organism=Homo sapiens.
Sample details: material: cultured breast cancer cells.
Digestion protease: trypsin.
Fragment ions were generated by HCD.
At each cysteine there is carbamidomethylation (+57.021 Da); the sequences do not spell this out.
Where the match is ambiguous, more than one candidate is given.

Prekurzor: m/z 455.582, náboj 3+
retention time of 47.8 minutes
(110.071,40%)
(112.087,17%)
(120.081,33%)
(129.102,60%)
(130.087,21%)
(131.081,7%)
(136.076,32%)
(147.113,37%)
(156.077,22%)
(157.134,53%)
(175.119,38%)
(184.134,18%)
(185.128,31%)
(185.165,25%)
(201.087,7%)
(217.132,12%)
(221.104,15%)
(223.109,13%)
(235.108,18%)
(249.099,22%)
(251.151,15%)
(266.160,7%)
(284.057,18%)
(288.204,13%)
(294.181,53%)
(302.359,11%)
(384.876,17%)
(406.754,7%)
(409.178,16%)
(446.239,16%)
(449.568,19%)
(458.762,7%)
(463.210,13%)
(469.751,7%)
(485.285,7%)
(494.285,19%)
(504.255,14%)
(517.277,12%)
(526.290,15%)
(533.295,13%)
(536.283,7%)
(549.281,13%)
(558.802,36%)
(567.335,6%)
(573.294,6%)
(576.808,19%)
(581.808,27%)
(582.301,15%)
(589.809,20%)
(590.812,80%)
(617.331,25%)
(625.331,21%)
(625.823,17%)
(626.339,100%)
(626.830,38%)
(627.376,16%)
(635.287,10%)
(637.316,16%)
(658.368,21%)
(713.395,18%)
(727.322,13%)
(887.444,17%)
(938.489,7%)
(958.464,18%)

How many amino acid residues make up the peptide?
A total of 11 residues.

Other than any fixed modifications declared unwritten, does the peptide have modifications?
No, none to report.

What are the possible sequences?
LAEIMNRKDFK, probability 99%

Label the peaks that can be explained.
  112.087 imm R-NH3
  120.081 imm F
  129.102 y1-H2O
  130.087 y1-NH3
  147.113 y1
  157.134 a2
  185.128 b2
  294.181 y2
  469.751 y7^2
  526.290 y8^2
  536.283 b9^2
  581.808 y9-H2O^2
  582.301 y9-NH3^2
  590.812 y9^2
  617.331 y10-H2O^2
  938.489 y7

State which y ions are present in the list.
y1, y2, y7, y8 and y9.

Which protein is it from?
Rho-associated protein kinase 1 (ROCK1, Q13464), residues 1006 to 1016.

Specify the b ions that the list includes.
b2 and b9.

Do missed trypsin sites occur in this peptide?
2 left uncut: after R7 and K8.